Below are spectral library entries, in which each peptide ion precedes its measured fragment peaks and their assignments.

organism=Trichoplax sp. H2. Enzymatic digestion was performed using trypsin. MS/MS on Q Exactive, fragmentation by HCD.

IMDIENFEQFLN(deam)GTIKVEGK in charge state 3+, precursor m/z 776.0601
169.133 (100)
175.118 (9)
187.071 (9) "internal EG"
201.123 (24) "internal DI-28"
204.133 (22) "y2"
215.138 (17) "internal TI"
217.136 (88) "a2"
219.112 (4)
229.117 (14) "internal DI"
233.164 (10)
234.123 (4) "internal NF-28"
235.106 (4)
243.132 (15) "internal IE"
244.091 (13) "internal EN"
245.130 (19) "b2"
247.074 (12) "internal MD"
258.107 (19) "internal EQ"
262.117 (4) "internal NF"
267.115 (24)
300.099 (5)
315.130 (5)
315.165 (10) "y3-18"
318.109 (17)
333.174 (15) "y3"
350.133 (9)
360.157 (42) "b3"
405.175 (14) "internal FEQ"
432.245 (16) "y4"
464.772 (12)
473.762 (9) "y9(2+)"
560.340 (19) "y5"
572.284 (9)
619.266 (9)
673.327 (9)
721.860 (20)
795.395 (18)
801.418 (17)
803.399 (11)
804.390 (5)
830.910 (18)
831.501 (32) "y8"
862.943 (11) "y15(2+)"
888.429 (19)
916.441 (18)
918.463 (8) "y16-18(2+)"
923.942 (40)
927.462 (14) "y16(2+)"
928.518 (13) "y9-18"
946.517 (56) "y9"
984.000 (5) "y17(2+)"
1005.476 (22)
1015.511 (15)
1033.018 (5) "y18-17(2+)"
1041.521 (21) "y18(2+)"
1042.997 (14)
1059.603 (24) "y10"
1108.032 (8)
1179.583 (5)
1206.670 (15) "y11"
1243.630 (14)
1335.722 (4)
1371.681 (9)
1442.720 (9)
1463.756 (5) "y13"
Match confidence: very high, 99%

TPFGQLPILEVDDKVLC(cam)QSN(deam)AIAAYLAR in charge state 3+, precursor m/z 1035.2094
213.159 (8) "internal VL"
319.175 (6)
333.156 (25) "internal FGQ"
343.198 (8) "internal DKV"
346.174 (34) "b3"
359.238 (10) "y3"
372.576 (6)
403.198 (11) "b4"
420.225 (11)
430.206 (13) "internal PFGQ"
447.225 (7)
496.213 (7)
513.244 (15) "b5-18"
531.185 (7)
531.254 (44) "b5"
541.387 (6)
543.288 (10) "internal PFGQL"
599.322 (8)
616.346 (25) "a6"
626.326 (37) "b6-18"
644.341 (84) "b6"
664.377 (15) "y6"
667.369 (10)
777.460 (9) "y7"
779.548 (8)
782.392 (9)
848.499 (72) "y8"
854.471 (9) "b8"
898.454 (8)
905.493 (7)
963.520 (37) "y9"
1004.527 (8) "y18(2+)"
1009.553 (11)
1029.538 (11) "parent-17(3+)"
1050.551 (28) "y10"
1097.586 (9)
1125.559 (23) "y20(2+)"
1178.629 (9) "y11"
1230.650 (100) "y22(2+)"
1287.177 (14) "y23(2+)"
1287.673 (25) "y23(2+) M+1"
1338.649 (41) "y12"
1379.715 (12) "y25(2+)"
1451.732 (53) "y13"
1453.752 (9)
1550.769 (12) "y14"
1551.831 (10)
Match confidence: very high, 99%